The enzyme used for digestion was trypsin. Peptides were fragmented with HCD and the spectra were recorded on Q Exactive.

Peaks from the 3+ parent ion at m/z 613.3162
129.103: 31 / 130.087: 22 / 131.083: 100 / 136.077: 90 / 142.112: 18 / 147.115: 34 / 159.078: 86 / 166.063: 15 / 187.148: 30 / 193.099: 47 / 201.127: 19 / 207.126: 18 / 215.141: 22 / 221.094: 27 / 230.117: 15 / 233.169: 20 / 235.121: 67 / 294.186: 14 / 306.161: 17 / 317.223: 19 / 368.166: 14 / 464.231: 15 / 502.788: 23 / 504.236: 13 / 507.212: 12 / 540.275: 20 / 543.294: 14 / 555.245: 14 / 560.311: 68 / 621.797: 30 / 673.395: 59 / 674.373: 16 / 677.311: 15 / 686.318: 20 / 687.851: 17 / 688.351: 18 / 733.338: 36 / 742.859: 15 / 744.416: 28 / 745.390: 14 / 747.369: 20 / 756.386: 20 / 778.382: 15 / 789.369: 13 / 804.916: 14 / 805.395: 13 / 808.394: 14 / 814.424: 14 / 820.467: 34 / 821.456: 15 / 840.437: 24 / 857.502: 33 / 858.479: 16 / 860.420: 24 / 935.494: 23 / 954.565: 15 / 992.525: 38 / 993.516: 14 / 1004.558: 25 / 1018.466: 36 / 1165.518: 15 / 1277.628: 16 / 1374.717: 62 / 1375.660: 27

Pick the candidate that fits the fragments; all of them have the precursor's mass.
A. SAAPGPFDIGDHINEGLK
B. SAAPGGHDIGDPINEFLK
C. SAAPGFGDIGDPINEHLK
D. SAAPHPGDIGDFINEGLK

D = SAAPHPGDIGDFINEGLK.

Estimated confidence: near certain, 99%
Marked peaks: 129.10 (y1-H2O), 130.09 (y1-NH3), 131.08 (a2), 147.12 (y1), 159.08 (b2), 207.13 (internal PH-CO), 230.12 (b3), 235.12 (internal PH), 306.16 (internal APH), 317.22 (y3), 464.23 (b5), 555.25 (internal PGDIGD), 560.31 (y5), 673.40 (y6), 687.85 (y13++), 688.35 (y13++ M+1), 733.34 (b8), 756.39 (y14++), 804.92 (y15++), 820.47 (y7), 840.44 (y16++), 935.49 (y8), 992.53 (y9), 1018.47 (b11), 1374.72 (y13), 1375.66 (b14-NH3)